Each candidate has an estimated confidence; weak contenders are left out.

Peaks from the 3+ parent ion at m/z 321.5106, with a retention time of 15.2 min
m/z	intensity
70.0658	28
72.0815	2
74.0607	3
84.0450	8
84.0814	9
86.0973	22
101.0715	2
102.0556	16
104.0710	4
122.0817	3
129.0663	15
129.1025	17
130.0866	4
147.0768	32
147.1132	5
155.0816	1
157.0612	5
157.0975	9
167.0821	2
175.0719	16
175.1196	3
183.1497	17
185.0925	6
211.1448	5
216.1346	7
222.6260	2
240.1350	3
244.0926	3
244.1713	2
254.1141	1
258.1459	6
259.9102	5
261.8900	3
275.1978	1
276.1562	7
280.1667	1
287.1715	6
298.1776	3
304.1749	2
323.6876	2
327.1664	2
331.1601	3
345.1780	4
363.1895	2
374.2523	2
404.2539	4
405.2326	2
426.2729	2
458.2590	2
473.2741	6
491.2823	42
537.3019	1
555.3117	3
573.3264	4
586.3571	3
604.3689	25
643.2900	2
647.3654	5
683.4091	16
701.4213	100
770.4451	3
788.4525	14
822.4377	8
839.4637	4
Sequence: SSSPISKEK
Match probability: 0.99
Could also be: -
Monoisotopic mass: 961.5080 Da; Mass error: +2.0 ppm; Bond coverage: 7 of 8; Source protein: Transmembrane protein 186 (TMEM186, Q96B77); Observed mass: 961.510 Da; Order not fixed by the main ion series: none
Annotation:
mz,ion
70.0658,imm(P)
74.0607,y1(2+)
84.0450,imm(E-18)
84.0814,imm(K-17)
86.0973,imm(L/I)
102.0556,imm(E)
129.1025,y1-18
130.0866,y1-17
147.0768,a2
147.1132,y1
157.0612,b2-18
157.0975,internal SP-28
167.0821,internal SP-18
175.0719,b2
183.1497,internal PI-28
185.0925,internal SP
211.1448,internal PI
216.1346,internal SK
244.0926,b3-18
258.1459,y2-18
276.1562,y2
280.1667,internal SPI-18
298.1776,internal SPI
327.1664,internal SKE-18
345.1780,internal SKE
404.2539,y3
426.2729,internal PISK
458.2590,internal ISKE
473.2741,y4-18
491.2823,y4
555.3117,internal PISKE
586.3571,y5-18
604.3689,y5
683.4091,y6-18
701.4213,y6
770.4451,y7-18
788.4525,y7

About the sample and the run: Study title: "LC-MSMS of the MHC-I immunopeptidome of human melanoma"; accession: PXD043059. Taxon: Homo sapiens. Recorded for this sample: extract: MHC class I immunoprecipitated peptides. No digest: the peptides were measured without adding a protease. Data were collected on orbitrap.